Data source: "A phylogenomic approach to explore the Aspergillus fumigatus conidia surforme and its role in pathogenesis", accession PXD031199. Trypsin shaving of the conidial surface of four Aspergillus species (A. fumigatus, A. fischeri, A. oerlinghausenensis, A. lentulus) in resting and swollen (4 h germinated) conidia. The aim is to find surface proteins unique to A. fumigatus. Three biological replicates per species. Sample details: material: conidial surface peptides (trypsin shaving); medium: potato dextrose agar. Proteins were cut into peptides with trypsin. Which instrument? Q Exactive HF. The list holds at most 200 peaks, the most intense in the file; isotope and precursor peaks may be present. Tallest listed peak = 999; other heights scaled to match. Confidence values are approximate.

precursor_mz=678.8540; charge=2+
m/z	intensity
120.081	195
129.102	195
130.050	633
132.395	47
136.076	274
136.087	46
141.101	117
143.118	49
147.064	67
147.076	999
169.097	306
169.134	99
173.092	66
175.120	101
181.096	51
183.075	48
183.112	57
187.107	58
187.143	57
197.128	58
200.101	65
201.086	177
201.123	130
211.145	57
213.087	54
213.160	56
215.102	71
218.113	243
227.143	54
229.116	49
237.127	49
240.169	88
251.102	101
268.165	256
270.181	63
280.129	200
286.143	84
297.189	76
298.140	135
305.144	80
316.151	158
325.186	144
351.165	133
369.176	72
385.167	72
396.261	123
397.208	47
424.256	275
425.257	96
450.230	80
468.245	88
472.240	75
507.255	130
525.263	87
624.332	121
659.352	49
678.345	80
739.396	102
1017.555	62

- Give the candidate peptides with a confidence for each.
  1. EAPAVGVISDISAQ - confident

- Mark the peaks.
    147.08 y1
  218.11 y2
  305.14 y3
  201.09 b2
  298.14 b3
  369.18 b4
  468.25 b5
  525.26 b6
  624.33 b7
  130.05 y1-NH3
  200.10 y2-H2O
  183.08 b2-H2O
  280.13 b3-H2O
  351.17 b4-H2O
  450.23 b5-H2O
  507.26 b6-H2O
  173.09 a2
  141.10 internal-AP-CO
  169.10 internal-AP
  183.11 internal-IS-H2O
  201.12 internal-IS
  213.16 internal-VI
  229.12 internal-DI
  268.17 internal-PAV
  270.18 internal-GVI
  316.15 internal-ISD
  325.19 internal-PAVG
  424.26 internal-PAVGV
  425.26 internal-PAVGV 13C

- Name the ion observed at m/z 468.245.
  The ion b5 gives the peak at m/z 468.245; it corresponds to the first 5 residues (EAPAV), charge 1+.

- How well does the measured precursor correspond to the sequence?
  Computed m/z 678.8539, giving +0.1 ppm error.